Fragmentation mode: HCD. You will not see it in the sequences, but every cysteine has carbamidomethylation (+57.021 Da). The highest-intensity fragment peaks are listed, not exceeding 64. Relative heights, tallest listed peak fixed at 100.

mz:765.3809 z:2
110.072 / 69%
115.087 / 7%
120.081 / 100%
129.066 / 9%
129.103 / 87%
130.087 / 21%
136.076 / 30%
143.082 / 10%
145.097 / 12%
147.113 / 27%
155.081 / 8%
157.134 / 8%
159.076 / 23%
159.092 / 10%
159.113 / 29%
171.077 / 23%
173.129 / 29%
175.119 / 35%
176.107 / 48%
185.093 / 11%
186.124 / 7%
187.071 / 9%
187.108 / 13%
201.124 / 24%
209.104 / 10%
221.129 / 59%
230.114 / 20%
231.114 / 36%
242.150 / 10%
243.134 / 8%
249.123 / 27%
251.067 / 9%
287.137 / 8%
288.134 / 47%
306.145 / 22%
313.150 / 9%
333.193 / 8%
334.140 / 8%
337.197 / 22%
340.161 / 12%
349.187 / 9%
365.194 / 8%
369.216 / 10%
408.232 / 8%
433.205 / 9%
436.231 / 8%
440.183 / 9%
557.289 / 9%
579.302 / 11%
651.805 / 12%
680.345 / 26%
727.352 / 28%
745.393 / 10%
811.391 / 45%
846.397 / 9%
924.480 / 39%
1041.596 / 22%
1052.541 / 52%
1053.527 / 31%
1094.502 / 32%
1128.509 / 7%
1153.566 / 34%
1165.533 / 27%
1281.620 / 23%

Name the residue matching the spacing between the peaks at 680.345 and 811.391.
Gap: 131.046 | Match: methionine (M) | Residue mass: 131.040

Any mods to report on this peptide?
None to report.

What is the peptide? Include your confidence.
#1 FTGATGAIMTTETTK	firm, 99%

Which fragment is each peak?
120.081 -> immonium F; 129.103 -> y1-H2O; 130.087 -> y1-NH3; 147.113 -> y1; 221.129 -> a2; 230.114 -> int(TGA); 231.114 -> b2-H2O; 242.150 -> int(GAI); 249.123 -> b2; 287.137 -> int(GATG); 288.134 -> b3-H2O; 306.145 -> b3; 334.140 -> int(MTT); 579.302 -> y5; 680.345 -> y6; 811.391 -> y7; 924.480 -> y8; 1052.541 -> y10; 1153.566 -> y11; 1281.620 -> y13